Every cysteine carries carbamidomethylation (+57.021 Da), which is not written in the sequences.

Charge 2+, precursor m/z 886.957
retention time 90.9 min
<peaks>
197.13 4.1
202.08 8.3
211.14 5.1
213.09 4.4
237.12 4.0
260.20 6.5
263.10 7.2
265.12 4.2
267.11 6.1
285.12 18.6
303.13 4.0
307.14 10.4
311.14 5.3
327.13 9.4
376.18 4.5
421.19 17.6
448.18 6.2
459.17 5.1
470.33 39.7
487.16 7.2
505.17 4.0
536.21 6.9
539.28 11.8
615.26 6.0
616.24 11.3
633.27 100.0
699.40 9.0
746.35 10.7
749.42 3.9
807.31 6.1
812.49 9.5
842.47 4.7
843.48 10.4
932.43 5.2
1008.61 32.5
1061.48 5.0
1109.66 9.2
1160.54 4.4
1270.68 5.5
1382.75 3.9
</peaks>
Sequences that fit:
#1 GAFDGSETPVINDPLLK | 99%
Formula: C79H125N19O27
Monoisotopic mass: 1771.8992 Da
Explained intensity: 31%
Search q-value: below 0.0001
From protein: NADP-dependent oxidoreductase domain-containing protein (g.36223, A0A1B6FRX0)
Protein positions: 230-246
Neutral mass: 1771.899 Da
Residues the ladder does not order: G1-D4, S6-E7, P9-V10, N12-D13, P14-L15, L16-K17
Explained peaks: y2 = 260.20; internal NDP = 327.13; b5 = 448.18; y4 = 470.33; internal PVIND = 539.28; y6 = 699.40; y7 = 812.49; y9 = 1008.61; y10 = 1109.66; y13 = 1382.75
Probably mixed in: NSTYFVEWIPDNCK, charge 2, m/z 886.90; its peaks: b2 = 202.08; b3 = 303.13; y2 = 307.14; y3 = 421.19; y4 = 536.21; y5 = 633.27; y6 = 746.35; y7 = 932.43; y8 = 1061.48; y9 = 1160.54

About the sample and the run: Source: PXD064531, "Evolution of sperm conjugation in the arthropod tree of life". The digest was prepared with trypsin. Spectra were acquired on Orbitrap Fusion Lumos.